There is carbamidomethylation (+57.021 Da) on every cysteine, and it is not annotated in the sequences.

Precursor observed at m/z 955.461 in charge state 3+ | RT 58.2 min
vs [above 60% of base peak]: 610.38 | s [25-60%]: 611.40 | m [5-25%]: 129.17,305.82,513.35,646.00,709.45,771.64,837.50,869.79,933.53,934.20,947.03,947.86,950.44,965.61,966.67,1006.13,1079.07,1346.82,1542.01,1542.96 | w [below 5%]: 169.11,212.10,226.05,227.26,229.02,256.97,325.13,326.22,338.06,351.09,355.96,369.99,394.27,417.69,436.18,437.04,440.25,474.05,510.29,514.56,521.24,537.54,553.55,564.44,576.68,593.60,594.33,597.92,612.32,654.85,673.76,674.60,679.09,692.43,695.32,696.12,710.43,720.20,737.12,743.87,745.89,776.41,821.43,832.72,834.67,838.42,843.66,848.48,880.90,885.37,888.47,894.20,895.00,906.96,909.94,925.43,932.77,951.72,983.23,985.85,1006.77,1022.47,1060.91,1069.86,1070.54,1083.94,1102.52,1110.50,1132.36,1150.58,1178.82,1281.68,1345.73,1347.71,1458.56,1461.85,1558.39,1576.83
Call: VKLDNSADDDDDSAGGPNLQQVPPQLR (confidence 99%)
PTMs: none
Molecular formula: C118H190N36O47
Intensity explained: 42%
Protein: Probable periplasmic serine endoprotease DegP-like (degP, A0A1P8QMN7)
Order taken from the database: V1-G15, G16-L19, P24-L26
Fragment ions:
* 305.82 = y5^2
* 513.35 = y4
* 610.38 = y5
* 611.40 = y5 13C
* 692.43 = y6-NH3
* 709.45 = y6
* 837.50 = y7
* 950.44 = b19^2
* 965.61 = y8
* 1345.73 = b26^2
* 1346.82 = y12
* 1347.71 = y12 13C

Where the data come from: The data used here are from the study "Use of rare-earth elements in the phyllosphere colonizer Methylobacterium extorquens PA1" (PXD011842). Sample species: Methylorubrum extorquens PA1. Sample conditions: strain: PA1; material: bacterial cells. Digestion: trypsin. Recorded with HCD fragmentation (instrument: Orbitrap Fusion). The fragment scans are low resolution (about ±0.5 m/z).